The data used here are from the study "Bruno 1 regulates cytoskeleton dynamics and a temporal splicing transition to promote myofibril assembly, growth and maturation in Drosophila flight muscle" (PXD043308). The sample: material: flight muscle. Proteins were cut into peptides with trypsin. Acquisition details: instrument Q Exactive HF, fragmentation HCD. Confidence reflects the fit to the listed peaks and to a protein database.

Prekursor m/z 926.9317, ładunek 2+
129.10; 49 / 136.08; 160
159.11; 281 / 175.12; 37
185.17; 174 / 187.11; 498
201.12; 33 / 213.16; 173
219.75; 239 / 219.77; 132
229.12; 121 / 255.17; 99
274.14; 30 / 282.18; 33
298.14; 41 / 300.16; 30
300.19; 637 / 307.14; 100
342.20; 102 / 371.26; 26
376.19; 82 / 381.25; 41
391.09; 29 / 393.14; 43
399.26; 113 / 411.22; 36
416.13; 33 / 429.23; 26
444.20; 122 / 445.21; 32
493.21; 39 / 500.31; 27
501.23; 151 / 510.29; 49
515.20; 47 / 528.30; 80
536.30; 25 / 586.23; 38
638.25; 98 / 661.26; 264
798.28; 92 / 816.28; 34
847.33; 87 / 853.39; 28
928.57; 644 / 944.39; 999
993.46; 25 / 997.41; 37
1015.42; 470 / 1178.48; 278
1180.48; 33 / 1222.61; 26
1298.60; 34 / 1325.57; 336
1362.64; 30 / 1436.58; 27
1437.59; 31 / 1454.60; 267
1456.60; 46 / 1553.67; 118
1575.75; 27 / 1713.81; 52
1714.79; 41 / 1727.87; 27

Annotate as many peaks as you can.
y2 +C[Carbamidomethyl]K at 307.14, y3 +H at 444.20, y5 +C[Carbamidomethyl]G at 661.26, y6 +W at 847.33, y7 +P at 944.39, y8 +A at 1015.42, y9 +Y at 1178.48, y10 +F at 1325.57, y11 +E at 1454.60, y12 +V at 1553.67, b2 +SV at 187.11, b3 +L at 300.19, b4 +V at 399.26, b5 +E at 528.30, y1-H2O at 129.10, y11-H2O at 1436.58, b3-H2O at 282.18, b4-H2O at 381.25, b5-H2O at 510.29, a2 at 159.11, a4 at 371.26, a5 at 500.31, int(VL-CO) at 185.17, int(VE-CO) at 201.12, int(VL) at 213.16, int(VE) at 229.12, int(LVE) at 342.20, int(VEF) at 376.19, int(PWC[Carbamidomethyl]GH) at 638.25, int(PWC[Carbamidomethyl]GHC[Carbamidomethyl]) at 798.28, immonium Y at 136.08

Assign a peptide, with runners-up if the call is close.
  SVLVEFYAPWC[Carbamidomethyl]GHC[Carbamidomethyl]K (0.99)